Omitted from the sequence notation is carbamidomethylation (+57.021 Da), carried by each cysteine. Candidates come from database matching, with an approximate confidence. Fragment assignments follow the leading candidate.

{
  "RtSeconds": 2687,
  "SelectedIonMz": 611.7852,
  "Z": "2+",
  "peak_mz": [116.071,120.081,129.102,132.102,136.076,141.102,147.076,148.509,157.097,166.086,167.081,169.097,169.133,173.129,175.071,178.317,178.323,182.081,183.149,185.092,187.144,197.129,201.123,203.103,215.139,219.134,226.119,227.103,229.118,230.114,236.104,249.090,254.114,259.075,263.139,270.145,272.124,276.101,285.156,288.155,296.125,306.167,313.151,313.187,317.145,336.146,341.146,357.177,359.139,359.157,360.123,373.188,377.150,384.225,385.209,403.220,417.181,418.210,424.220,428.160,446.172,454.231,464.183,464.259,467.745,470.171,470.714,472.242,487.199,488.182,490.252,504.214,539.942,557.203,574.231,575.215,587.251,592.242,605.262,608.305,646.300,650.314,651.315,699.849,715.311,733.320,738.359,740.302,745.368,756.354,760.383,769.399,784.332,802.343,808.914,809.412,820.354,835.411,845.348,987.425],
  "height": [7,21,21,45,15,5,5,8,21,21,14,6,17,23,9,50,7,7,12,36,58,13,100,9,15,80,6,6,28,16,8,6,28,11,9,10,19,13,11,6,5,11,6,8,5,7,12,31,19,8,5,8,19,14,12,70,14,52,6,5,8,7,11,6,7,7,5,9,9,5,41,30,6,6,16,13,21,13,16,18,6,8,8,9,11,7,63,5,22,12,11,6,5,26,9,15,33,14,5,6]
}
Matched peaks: 132.10: y1+, 219.13: y2+, 306.17: y3+, 403.22: y4+, 490.25: y5+, 229.12: b2+, 357.18: b3+, 504.21: b4+, 605.26: b5+, 733.32: b6+, 820.35: b7+, 288.16: y3-H2O+, 385.21: y4-H2O+, 472.24: y5-H2O+, 587.25: b5-H2O+, 715.31: b6-H2O+, 756.35: b7-CH4SO+, 802.34: b7-H2O+, 201.12: a2+, 254.11: internal SPS-H2O, 272.12: internal SPS, 313.15: internal QSP, 317.15: internal TQS, 359.14: internal QM(ox)T-H2O, 359.16: internal SPSS, 377.15: internal QM(ox)T, 464.18: internal M(ox)TQS
Match: DIQM(ox)TQSPSSL
Confidence: near certain
Mods: oxidation on M4 | Chemical formula: C49H83N13O21S | Calculated mass: 1221.5547 Da | Bonds covered: 9 of 10 | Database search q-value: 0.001 | Residues the ladder does not order: D1-I2

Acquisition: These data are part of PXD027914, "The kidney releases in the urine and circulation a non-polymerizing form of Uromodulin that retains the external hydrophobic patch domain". Sampled organism(s): Homo sapiens. Sample details: method: Orbitrap Fusion Lumos, chymotrypsin digest, EThcD. Proteins were subjected to digestion with chymotrypsin. Ions fragmented via HCD.